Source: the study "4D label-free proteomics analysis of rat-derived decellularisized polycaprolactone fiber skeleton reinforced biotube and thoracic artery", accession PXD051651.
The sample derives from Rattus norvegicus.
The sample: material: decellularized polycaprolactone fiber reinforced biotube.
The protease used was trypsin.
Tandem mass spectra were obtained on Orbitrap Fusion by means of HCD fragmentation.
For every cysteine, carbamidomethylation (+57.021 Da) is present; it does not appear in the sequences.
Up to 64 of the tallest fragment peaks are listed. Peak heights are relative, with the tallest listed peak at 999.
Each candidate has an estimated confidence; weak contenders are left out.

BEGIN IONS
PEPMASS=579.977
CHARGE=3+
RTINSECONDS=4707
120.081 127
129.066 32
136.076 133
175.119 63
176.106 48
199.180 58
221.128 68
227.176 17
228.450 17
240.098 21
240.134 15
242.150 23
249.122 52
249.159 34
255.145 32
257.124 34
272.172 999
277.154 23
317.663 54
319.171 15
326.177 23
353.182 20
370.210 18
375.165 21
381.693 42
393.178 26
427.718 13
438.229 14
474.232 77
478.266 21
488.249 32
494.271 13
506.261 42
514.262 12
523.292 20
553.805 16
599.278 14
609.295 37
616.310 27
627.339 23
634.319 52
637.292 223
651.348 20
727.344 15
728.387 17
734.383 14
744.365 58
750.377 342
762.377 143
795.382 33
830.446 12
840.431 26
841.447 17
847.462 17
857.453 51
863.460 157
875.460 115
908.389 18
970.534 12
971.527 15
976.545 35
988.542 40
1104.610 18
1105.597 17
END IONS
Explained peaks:
175.119: y1
272.172: y2
474.232: y4
637.292: y5
750.377: y6
863.460: y7
976.545: y8
1104.610: y9
249.122: b2
393.178: b4
506.261: b5
634.319: b6
762.377: b7
875.460: b8
988.542: b9
255.145: y2-17
375.165: b4-18
488.249: b5-18
616.310: b6-18
744.365: b7-18
857.453: b8-18
970.534: b9-18
971.527: b9-17
221.128: a2
478.266: a5
734.383: a7
847.462: a8
199.180: internal-LI-28
227.176: internal-LI
242.150: internal-IQ
249.159: internal-IY-28
257.124: internal-QQ
277.154: internal-IY
370.210: internal-IQQ
120.081: imm. F
136.076: imm. Y
Best hit: FTGSIQQLIIYSDPR
Probability correct: 99%
Also possible: none in contention
PTMs: none
Molecular formula: C79H124N20O24
Calculated mass: 1736.9097 Da
Share of listed intensity explained: 84%
Protein match: Collagen alpha-1(XV) chain (Col15a1, A6IJD5)
Protein positions: 215-229
Species: Rattus norvegicus
Measured neutral mass: 1736.909 Da
Order taken from the database: F1-T2, G3-S4, S12-D13